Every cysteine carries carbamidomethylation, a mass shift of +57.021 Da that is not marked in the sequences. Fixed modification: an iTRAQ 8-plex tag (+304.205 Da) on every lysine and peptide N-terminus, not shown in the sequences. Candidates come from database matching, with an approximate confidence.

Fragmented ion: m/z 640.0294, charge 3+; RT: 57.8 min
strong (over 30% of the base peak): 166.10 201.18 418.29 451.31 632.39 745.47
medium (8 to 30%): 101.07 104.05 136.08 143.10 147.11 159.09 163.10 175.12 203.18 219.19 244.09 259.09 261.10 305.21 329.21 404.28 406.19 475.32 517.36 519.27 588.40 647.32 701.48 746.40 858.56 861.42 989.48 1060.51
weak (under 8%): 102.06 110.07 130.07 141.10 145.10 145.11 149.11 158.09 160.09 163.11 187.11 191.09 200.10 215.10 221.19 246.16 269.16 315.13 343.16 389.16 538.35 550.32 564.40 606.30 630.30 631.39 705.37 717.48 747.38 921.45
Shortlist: {"LVDILAQDVQLCAR": "confident"}
Modified residues: only the fixed ones; Theoretical neutral mass: 1917.0660 Da; Bonds covered: 13 of 13; Protein match: RNA-directed RNA polymerase (PCOR1329_LOCUS68692, A0ABN9WM88); Position in protein: 5-18; Precursor neutral mass: 1917.066 Da; Order not shown by the fragments: none
Marked peaks: 101.07 immonium Q, 158.09 y(1)-17, 175.12 y(1), 187.11 int(VD-28), 200.10 int(AQ), 215.10 int(VD), 244.09 int(QD), 246.16 y(2), 305.21 whole tag, 315.13 int(AQD), 343.16 int(QDV), 389.16 y(3)-17, 406.19 y(3), 418.29 b(1), 517.36 b(2), 519.27 y(4), 630.30 y(5)-17, 632.39 b(3), 647.32 y(5), 717.48 a(4), 745.47 b(4), 746.40 y(6), 858.56 b(5), 861.42 y(7), 989.48 y(8), 1060.51 y(9)

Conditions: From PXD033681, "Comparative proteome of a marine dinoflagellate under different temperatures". The sample was taken from Prorocentrum donghaiense. Proteins were proteolysed with trypsin. Spectra from Q Exactive, fragmentation method HCD.